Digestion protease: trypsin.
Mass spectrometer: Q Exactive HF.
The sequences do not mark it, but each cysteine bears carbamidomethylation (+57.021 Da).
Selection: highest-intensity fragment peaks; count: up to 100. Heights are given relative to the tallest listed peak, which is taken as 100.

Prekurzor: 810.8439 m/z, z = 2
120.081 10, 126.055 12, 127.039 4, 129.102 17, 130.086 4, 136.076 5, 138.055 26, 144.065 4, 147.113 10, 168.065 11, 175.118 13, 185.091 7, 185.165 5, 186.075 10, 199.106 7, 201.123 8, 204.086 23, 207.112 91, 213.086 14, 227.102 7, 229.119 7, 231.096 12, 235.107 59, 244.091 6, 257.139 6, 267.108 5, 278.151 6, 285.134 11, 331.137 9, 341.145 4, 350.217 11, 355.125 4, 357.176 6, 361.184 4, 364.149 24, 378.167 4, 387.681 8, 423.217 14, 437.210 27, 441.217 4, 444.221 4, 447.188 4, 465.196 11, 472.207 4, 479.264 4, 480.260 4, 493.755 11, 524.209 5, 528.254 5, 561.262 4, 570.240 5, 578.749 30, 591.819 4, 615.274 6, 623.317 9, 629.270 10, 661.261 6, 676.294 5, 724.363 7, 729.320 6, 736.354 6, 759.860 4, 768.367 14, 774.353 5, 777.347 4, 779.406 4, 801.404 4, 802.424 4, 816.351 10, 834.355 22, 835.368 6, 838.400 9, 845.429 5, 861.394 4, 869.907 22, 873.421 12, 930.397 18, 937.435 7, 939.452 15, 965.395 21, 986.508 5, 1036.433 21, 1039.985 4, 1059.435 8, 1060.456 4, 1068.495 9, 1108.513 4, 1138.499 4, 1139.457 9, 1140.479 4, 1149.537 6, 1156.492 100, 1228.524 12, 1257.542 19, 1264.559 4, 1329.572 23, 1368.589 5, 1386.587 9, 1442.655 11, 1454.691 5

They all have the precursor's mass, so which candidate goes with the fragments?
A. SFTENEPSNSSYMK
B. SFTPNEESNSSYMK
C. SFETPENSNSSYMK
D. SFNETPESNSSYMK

Answer: C (SFETPENSNSSYMK).

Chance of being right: 99%
Peak labels:
y1	147.113
y2	278.151
y3	441.217
y4	528.254
y5	615.274
y6	729.320
y7	816.351
y8	930.397
y9	1059.435
y10	1156.492
y10++	578.749
y11	1257.542
y11++	629.270
y12	1386.587
b2	235.107
b3	364.149
b4	465.196
y1-H2O	129.102
y1-NH3	130.086
y10-H2O	1138.499
y10-NH3	1139.457
y10-NH3++	570.240
y12-H2O	1368.589
b4-H2O	447.188
a2	207.112
internal TP	199.106
internal ET-H2O	213.086
internal PE	227.102
internal ET	231.096
internal EN	244.091
internal PEN	341.145
internal FET	378.167
imm F	120.081
imm Y	136.076